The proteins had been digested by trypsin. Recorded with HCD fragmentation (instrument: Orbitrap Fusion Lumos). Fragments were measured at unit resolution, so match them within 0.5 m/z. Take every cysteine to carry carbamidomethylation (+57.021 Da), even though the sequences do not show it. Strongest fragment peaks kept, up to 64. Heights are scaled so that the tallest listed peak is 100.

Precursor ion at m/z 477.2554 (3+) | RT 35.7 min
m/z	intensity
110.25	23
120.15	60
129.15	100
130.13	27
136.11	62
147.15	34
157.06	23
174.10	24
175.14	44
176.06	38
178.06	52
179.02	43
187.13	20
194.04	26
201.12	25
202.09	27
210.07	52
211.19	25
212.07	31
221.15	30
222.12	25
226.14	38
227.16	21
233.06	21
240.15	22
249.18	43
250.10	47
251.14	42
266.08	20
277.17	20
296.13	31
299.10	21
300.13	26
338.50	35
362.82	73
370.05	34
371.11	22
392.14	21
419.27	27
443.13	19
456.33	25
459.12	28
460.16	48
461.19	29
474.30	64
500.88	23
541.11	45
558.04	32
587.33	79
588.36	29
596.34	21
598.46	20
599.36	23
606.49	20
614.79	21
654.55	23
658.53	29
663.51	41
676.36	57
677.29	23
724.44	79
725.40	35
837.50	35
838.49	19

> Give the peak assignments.
| m/z | ion |
|---|---|
| 175.14 | y(1) +R |
| 474.30 | y(4) +SVL |
| 587.33 | y(5) +L |
| 724.44 | y(6) +H |
| 362.82 | y(6)²⁺ |
| 837.50 | y(7) +L |
| 419.27 | y(7)²⁺ |
| 500.88 | y(8)²⁺ +Y |
| 558.04 | y(9)²⁺ +N |
| 614.79 | y(10)²⁺ +N |
| 658.53 | y(11)²⁺ +S |
| 202.09 | b(2) +NS |
| 157.06 | y(1)-H2O |
| 456.33 | y(4)-H2O |
| 299.10 | b(3)-NH3 |
| 174.10 | a(2) |
| 136.11 | imm. Y |
| 588.36 | y(5) iso1 |
| 725.40 | y(6) iso1 |
| 838.49 | y(7) iso1 |

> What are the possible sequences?
1) NSNNYLHLSVLR: 0.99